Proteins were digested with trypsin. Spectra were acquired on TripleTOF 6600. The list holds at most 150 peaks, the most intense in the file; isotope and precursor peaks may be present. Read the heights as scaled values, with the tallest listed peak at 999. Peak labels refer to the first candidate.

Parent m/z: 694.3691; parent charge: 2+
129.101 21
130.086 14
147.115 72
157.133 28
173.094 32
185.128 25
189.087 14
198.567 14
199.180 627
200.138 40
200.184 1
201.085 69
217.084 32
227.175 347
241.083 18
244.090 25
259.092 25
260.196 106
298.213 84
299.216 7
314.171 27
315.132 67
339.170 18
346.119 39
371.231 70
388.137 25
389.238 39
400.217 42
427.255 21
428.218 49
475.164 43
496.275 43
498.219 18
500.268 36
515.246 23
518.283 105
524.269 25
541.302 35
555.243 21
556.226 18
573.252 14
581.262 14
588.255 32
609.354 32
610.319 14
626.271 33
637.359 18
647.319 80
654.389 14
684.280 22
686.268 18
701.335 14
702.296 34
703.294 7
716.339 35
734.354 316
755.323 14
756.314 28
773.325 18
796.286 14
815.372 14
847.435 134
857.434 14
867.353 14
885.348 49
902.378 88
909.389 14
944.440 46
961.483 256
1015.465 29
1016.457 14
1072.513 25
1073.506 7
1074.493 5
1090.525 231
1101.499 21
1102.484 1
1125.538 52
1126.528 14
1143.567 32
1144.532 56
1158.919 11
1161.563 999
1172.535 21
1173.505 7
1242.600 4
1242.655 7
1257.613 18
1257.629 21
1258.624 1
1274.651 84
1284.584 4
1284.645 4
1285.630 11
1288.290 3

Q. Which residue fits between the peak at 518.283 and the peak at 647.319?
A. The spacing comes out at 129.036. That corresponds to glutamate (E), residue mass 129.043.

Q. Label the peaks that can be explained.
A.
- 147.115: y1
- 260.196: y2
- 389.238: y3
- 518.283: y4
- 647.319: y5
- 734.354: y6
- 847.435: y7
- 961.483: y8
- 1090.525: y9
- 1161.563: y10
- 1274.651: y11
- 227.175: b2
- 298.213: b3
- 427.255: b4
- 541.302: b5
- 654.389: b6
- 129.101: y1-H2O
- 130.086: y1-NH3
- 371.231: y3-H2O
- 500.268: y4-H2O
- 716.339: y6-H2O
- 1072.513: y9-H2O
- 1143.567: y10-H2O
- 1144.532: y10-NH3
- 1257.613: y11-NH3
- 524.269: b5-NH3
- 637.359: b6-NH3
- 199.180: a2
- 157.133: int IA-CO
- 173.094: int AE-CO
- 185.128: int IA
- 189.087: int SE-CO
- 201.085: int AE
- 217.084: int SE
- 241.083: int EE-H2O
- 244.090: int EN
- 259.092: int EE
- 314.171: int IAE
- 315.132: int AEN
- 388.137: int EEE
- 475.164: int SEEE
- 200.184: a2 13C
- 299.216: b3 13C
- 1258.624: y11-NH3 13C

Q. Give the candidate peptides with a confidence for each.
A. IIAENLSEEEIK - confident

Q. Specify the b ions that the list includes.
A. b2, b3, b4, b5 and b6.

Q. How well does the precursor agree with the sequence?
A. The calculated m/z equals 694.3694; accordingly, the error equals -0.4 ppm.

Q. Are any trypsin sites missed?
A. None.

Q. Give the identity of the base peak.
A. Ion y10 is the peak at m/z 1161.563: the last 10 residues (AENLSEEEIK), charge 1+.